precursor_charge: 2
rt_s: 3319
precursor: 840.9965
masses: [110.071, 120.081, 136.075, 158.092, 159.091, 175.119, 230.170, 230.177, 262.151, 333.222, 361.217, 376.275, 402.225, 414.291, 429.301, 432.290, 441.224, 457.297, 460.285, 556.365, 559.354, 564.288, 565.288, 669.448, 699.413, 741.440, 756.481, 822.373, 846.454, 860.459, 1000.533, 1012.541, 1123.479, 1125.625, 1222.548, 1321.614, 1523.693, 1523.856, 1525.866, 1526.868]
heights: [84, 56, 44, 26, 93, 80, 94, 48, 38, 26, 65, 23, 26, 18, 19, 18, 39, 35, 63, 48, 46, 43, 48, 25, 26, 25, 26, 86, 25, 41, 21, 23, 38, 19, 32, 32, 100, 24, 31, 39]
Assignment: (+229.16)-GGLVISPEGLSPAVR
Est. probability: 90%
Mods: a TMT 6/10/11-plex tag on the N-terminus
Calculated mass: 1679.9773 Da
Error: +0.7 ppm
Explained intensity: 25%
Backbone bonds with an ion: 6 of 14
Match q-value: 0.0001
Precursor neutral mass: 1679.978 Da
Order not shown by the fragments: G1-L3, P7-E8, G9-V14
Ions assigned: 175.119 y1; 699.413 y7; 1012.541 y10; 1125.625 y11; 457.297 b3; 556.365 b4; 669.448 b5; 756.481 b6; 158.092 y1-NH3; 429.301 a3; 230.170 intact tag

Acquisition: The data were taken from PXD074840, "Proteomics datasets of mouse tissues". Taxon: Mus musculus. Recorded for this sample: strain: C57BL/6N; sex: male and female mixed in TMT set. The digestion used trypsin. MS2 spectra: HCD, acquired on Orbitrap Exploris 240.